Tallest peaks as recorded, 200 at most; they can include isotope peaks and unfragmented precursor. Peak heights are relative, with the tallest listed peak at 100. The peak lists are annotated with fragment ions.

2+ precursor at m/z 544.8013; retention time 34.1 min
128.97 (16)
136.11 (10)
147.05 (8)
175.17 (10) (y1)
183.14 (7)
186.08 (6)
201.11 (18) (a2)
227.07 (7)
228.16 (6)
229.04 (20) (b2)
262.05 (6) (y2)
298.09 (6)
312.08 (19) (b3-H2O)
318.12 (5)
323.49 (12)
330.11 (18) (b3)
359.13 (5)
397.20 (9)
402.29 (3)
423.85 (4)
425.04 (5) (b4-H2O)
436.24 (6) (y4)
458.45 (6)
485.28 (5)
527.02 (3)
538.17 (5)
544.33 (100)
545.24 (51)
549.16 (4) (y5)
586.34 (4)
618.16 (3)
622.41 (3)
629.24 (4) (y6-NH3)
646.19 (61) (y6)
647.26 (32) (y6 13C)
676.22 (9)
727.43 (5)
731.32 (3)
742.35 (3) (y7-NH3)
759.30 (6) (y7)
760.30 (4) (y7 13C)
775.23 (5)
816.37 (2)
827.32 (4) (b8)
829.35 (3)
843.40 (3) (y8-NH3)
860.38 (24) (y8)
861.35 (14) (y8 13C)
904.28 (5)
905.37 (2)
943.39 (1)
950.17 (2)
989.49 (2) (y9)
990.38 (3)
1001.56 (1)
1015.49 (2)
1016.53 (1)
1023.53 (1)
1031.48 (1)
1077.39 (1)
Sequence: VETLPISSSR [99%]
Modifications: none
Formula: C46H81N13O17
Intensity explained: 44%
Bond coverage: 8 of 9
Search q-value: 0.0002
Observed mass: 1087.588 Da
Residues the ladder does not order: none

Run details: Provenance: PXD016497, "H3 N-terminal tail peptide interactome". Sample from Xenopus laevis. Cleaved with trypsin. How were the spectra acquired? On Orbitrap Fusion, using HCD. The fragment scans are low resolution (about ±0.5 m/z).